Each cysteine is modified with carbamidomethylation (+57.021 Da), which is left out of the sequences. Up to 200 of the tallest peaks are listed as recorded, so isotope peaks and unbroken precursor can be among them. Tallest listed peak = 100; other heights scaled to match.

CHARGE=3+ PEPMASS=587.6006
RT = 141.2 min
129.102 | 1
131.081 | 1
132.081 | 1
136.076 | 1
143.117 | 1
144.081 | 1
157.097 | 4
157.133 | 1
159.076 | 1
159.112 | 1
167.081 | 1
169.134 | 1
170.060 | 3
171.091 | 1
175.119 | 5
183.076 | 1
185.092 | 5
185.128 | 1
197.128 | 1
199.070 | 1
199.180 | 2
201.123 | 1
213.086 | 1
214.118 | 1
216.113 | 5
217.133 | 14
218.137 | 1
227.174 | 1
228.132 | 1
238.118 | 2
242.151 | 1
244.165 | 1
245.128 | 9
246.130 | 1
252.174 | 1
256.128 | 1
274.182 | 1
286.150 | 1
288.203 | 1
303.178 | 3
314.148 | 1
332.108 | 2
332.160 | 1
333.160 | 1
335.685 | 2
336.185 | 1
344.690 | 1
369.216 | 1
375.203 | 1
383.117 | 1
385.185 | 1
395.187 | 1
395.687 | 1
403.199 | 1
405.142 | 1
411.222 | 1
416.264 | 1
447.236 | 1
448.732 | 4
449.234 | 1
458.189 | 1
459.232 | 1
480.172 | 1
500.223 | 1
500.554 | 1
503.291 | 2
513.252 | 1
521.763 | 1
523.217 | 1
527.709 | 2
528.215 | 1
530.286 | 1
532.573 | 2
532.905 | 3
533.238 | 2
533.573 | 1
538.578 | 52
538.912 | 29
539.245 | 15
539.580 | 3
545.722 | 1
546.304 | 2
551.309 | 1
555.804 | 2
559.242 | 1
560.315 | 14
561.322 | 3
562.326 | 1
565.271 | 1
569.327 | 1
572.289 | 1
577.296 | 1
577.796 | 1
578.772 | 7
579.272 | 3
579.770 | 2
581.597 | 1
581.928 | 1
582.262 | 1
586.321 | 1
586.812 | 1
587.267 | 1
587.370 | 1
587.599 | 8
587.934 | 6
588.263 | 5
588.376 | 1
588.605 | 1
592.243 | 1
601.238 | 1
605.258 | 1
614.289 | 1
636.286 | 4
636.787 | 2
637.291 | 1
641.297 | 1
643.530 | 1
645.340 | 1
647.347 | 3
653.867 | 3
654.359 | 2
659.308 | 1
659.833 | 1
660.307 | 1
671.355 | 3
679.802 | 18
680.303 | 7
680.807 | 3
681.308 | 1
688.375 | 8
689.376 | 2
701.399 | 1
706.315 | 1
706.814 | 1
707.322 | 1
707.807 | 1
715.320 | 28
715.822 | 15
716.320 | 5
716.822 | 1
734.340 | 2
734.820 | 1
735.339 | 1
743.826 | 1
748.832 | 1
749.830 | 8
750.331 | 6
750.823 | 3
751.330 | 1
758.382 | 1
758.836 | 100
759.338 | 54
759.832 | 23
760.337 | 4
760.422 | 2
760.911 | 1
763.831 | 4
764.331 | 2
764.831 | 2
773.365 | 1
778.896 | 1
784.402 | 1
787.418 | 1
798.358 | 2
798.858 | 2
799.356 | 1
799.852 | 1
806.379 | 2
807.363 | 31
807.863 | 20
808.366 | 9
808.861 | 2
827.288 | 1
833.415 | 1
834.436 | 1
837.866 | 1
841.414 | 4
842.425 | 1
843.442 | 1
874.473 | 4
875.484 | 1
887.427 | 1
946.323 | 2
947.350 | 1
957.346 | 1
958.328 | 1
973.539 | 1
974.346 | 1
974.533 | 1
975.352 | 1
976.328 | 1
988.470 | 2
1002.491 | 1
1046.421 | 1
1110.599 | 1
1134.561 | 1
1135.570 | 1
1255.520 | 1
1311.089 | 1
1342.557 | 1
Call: FPSASDMESVQGSIQR + a sodium ion in place of a proton (+21.982 Da) (site open) (90%)
Neutral mass: 1759.780 Da
Annotation:
ion	m/z
y1	175.12
y2	303.18
y3	416.26
y4	503.29
y5	560.32
y6	688.38
y6(2+)	344.69
y8	874.47
y9(2+)	513.25
y10(2+)	578.77
y11(2+)	636.29
y12(2+)	679.80
y13(2+)	715.32
y14(2+)	758.84
y15(2+)	807.36
y15(3+)	538.58
b2	245.13
b3	332.16
b4	403.20
b6	605.26
b9	974.35
y2-17	286.15
y6-18(2+)	335.69
y13-18(2+)	706.32
y14-18(2+)	749.83
y15-18(2+)	798.36
b3-18	314.15
b4-18	385.19
a2	217.13
a4	375.20
prec-18(3+)	581.60
prec-17(3+)	581.93
prec(3+)	587.60
int. SA-28	131.08
int. PS-28	157.10
int. SA	159.08
int. PS-18	167.08
int. PS	185.09
int. SI	201.12
int. VQ	228.13
int. PSA-18	238.12
int. IQ	242.15
int. PSA	256.13
int. ASDM	405.14
int. PSASD	458.19
a2+i	218.14
b2+i	246.13
y6-18(2+)+i	336.19
y15(3+)+i	538.91
y15(3+)+2i	539.25
y15(3+)+3i	539.58
y5+i	561.32
y5+2i	562.33
y10(2+)+i	579.27
y10(2+)+2i	579.77
prec-17(3+)+i	582.26
prec(3+)+i	587.93
prec(3+)+2i	588.26
y11(2+)+i	636.79
y11(2+)+2i	637.29
y12(2+)+i	680.30
y12(2+)+2i	680.81
y12(2+)+3i	681.31
y6+i	689.38
y13-18(2+)+i	706.81
y13-18(2+)+2i	707.32
y13(2+)+i	715.82
y13(2+)+2i	716.32
y13(2+)+3i	716.82
y14-18(2+)+i	750.33
y14(2+)+i	759.34
y15-18(2+)+i	798.86
y15-18(2+)+2i	799.36
y15-18(2+)+3i	799.85
y15(2+)+i	807.86
y15(2+)+2i	808.37
y15(2+)+3i	808.86
y8+i	875.48
b9+i	975.35

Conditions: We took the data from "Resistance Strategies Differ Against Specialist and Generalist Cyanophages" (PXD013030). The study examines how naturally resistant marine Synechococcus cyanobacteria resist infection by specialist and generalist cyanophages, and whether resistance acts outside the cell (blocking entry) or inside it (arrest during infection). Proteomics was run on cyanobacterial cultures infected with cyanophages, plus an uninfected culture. Recorded for this sample: organism: Synechococcus; treatment: uninfected. The sample was digested using trypsin. Instrument: Q Exactive, HCD.